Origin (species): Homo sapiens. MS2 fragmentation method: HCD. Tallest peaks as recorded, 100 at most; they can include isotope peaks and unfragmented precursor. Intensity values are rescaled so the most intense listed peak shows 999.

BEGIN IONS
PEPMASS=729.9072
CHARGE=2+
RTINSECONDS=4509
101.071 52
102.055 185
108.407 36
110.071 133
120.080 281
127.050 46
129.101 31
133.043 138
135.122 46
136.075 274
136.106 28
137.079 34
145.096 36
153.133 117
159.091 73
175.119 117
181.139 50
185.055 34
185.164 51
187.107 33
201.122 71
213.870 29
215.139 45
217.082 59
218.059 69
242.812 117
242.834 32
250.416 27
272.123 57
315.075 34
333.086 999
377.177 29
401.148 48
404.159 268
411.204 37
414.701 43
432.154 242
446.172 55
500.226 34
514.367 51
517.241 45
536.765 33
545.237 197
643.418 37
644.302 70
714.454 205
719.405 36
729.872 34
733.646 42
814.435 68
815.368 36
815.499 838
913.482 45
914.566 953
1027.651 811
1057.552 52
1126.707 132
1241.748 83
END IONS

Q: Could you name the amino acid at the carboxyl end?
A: Arginine, symbol R.

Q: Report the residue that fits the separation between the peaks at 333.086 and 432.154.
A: Observed difference: 99.068. Matching residue: valine (V). Residue mass: 99.068.

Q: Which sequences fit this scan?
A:
  C[Carbamidomethyl]GDVLVTAELILR - 99%

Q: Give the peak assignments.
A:
333.086  b3
914.566  y8
815.499  y7
1027.651  y9
404.159  a4
432.154  b4
714.454  y6
545.237  b5
102.055  imm E
133.043  a1
1126.707  y10
175.119  y1
1241.748  y11
201.122  int. VT
644.302  b6
218.059  b2
272.123  int. GDV
514.367  y4
517.241  a5
643.418  y5
315.075  b3-18

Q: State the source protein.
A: Myoferlin (MYOF, Q9NZM1), residues 1260 to 1272.